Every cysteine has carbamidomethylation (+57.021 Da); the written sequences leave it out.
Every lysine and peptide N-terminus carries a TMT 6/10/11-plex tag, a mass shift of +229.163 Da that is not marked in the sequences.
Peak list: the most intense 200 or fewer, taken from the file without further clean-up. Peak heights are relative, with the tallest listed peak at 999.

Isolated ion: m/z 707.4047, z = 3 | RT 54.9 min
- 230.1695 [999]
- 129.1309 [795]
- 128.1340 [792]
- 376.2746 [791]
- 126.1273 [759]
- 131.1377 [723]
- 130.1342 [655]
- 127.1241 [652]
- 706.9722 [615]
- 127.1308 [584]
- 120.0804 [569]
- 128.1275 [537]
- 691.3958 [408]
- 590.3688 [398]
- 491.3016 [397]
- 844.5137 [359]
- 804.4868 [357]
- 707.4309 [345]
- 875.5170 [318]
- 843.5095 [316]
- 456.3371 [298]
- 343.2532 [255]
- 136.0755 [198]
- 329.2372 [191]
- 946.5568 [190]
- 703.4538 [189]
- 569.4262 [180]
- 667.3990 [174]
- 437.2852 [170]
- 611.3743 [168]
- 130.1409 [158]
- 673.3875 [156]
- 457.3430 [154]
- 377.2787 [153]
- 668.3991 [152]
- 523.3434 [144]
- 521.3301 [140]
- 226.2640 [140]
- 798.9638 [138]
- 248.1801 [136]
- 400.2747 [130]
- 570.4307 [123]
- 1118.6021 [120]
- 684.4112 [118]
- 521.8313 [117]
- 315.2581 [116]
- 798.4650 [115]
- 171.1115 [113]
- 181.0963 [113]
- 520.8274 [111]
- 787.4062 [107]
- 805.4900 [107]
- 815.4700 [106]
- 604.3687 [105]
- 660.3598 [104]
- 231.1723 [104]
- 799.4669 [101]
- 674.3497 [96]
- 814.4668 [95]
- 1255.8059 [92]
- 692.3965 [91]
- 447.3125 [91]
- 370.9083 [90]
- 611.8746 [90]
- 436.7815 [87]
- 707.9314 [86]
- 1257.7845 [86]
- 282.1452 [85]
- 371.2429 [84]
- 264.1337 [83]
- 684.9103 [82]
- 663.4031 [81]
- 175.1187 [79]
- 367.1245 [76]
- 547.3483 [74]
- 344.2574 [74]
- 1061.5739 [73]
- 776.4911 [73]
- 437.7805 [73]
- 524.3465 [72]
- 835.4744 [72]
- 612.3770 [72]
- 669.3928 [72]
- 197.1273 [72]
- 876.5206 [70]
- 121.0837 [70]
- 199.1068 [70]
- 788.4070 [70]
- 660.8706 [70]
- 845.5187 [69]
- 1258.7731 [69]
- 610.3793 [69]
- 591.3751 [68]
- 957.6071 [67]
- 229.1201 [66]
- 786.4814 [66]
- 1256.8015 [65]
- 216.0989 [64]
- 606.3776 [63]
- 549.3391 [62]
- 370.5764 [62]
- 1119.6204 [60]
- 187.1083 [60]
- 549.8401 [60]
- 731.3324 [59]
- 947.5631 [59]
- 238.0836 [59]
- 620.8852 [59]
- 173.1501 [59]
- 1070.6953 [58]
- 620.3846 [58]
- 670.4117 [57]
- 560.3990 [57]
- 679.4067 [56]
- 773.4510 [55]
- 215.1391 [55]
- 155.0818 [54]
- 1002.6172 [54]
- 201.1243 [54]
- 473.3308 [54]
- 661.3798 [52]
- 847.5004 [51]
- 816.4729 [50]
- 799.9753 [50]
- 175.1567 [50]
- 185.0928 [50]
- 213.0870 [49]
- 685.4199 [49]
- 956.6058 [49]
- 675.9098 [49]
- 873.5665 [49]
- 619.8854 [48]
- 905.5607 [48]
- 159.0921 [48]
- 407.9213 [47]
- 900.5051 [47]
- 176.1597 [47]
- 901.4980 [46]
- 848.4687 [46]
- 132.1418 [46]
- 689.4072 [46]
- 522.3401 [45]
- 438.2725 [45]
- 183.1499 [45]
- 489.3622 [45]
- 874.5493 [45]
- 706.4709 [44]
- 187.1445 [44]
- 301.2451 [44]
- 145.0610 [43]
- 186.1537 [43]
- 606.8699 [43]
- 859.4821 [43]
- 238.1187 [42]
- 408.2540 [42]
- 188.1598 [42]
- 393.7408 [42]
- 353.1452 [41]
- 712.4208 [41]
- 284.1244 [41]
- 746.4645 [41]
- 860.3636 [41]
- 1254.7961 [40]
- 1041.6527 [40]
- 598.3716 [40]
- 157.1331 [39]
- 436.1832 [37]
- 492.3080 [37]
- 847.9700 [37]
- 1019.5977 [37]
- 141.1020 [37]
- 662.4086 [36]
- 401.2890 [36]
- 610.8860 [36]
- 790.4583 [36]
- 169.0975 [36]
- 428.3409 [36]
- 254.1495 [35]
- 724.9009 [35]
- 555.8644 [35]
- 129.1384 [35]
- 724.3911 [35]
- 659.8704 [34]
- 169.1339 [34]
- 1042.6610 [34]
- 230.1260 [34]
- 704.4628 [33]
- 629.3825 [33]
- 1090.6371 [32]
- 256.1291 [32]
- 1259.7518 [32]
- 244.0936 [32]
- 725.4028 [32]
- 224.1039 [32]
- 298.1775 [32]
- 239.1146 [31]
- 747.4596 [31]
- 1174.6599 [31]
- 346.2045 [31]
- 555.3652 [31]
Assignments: y1 376.2746, y2 491.3016, y3 590.3688, y4 703.4538, y6 905.5607, y9 1174.6599, b1 329.2372, b2 400.2747, b3 547.3483, b4 604.3687, b5 691.3958, b6 804.4868, b7 875.5170, b8 946.5568, b9 1061.5739, b10 1118.6021, b5-H2O 673.3875, a1 301.2451, a5 663.4031, int GPT-H2O 238.1187, int AN[Deamidated]G 244.0936, int GPT 256.1291, F immonium 120.0804, intact tag 230.1695, reporter 126.1273, reporter 127.1241, reporter 127.1308, reporter 128.1275, reporter 128.1340, reporter 129.1309, reporter 129.1384, reporter 130.1342, reporter 130.1409, reporter 131.1377, F immonium isotope 121.0837, reporter isotope 132.1418, intact tag isotope 231.1723, y1 isotope 377.2787, y2 isotope 492.3080, y3 isotope 591.3751, b5 isotope 692.3965, y4 isotope 704.4628, b6 isotope 805.4900, b7 isotope 876.5206, b8 isotope 947.5631
Best match: VAFGSLAAN[Deamidated]GPTTLVDK
How sure: secure, 98%
PTMs: deamidation on N9
Chemical formula: C90[13C]8H160N20[15N]2O29
Theoretical neutral mass: 2119.1931 Da
Share of listed intensity explained: 50%
Cleavages seen: 15 of 16
Observed mass: 2119.192 Da
Order taken from the database: none

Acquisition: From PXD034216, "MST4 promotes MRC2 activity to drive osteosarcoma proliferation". Source organism: Homo sapiens. Experimental condition: strain: SaOS-2; material: osteosarcoma cells; tmt mix: MST4 overexpression and empty vector control, three replicates each. The sample was digested using trypsin. Acquired on Orbitrap Fusion with HCD.